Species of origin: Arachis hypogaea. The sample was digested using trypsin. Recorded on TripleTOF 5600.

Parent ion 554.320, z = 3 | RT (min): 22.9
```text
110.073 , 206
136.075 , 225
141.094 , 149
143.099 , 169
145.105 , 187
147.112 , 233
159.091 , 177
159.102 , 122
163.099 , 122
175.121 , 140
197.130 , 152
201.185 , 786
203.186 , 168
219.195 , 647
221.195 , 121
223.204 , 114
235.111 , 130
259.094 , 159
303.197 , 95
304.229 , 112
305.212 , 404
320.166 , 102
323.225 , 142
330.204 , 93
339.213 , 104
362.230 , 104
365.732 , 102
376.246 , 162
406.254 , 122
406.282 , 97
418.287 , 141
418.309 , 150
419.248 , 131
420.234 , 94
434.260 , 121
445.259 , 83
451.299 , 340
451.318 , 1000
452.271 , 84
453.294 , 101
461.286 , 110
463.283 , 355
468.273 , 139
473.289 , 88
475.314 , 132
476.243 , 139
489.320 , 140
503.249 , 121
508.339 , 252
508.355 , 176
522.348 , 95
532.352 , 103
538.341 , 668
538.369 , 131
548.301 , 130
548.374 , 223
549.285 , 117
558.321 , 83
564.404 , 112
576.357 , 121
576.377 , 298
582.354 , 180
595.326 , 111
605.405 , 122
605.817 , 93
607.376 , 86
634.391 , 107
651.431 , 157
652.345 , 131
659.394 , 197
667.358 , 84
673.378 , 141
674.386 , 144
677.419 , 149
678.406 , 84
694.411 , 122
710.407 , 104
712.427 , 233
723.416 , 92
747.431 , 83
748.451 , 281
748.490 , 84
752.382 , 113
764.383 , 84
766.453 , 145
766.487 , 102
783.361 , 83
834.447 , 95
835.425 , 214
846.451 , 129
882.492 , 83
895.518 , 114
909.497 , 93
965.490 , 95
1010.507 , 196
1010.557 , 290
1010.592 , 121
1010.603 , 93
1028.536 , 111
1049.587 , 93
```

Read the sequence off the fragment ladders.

The precursor m/z of 554.320 at charge 3+ translates to a neutral mass of 1659.938 Da.

The y-ion series, read from the C-terminus, with a start of 19.018 (water plus a proton):
y1 451.318: +432.300 = K(+304.21)
y2 538.341: +87.023 = S
y3 651.431: +113.090 = L/I
y4 766.453: +115.022 = D
Step from the final y ion to the whole peptide (MH+): 894.49 = a stretch of undetermined residues

b series, reading in from the N-terminus, initial value a proton (1.007):
b1 406.254: +405.247 = T with the terminal +304.21
b2 463.283: +57.029 = G
b3 576.357: +113.074 = L/I
b4 677.419: +101.062 = T
b5 748.451: +71.032 = A
b6 895.518: +147.067 = F
b7 1010.557: +115.039 = D
Gap from the last b ion to MH+ - H2O: 632.38 = a stretch of undetermined residues

We match the spectrum to (+304.21)-TGITAFDLSK(+304.21), calculated mass 1659.966 Da. The mass differences alone cannot distinguish L from I.

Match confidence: 99%
Labelled peaks: 451.318 = y1, 538.341 = y2, 305.212 = cleaved tag, 463.283 = b2, 1010.557 = b7, 748.451 = b5, 548.374 = a3, 659.394 = b4-H2O, 651.431 = y3, 677.419 = b4, 766.453 = y4, 419.248 = y9^3+, 406.254 = b1, 576.357 = b3, 895.518 = b6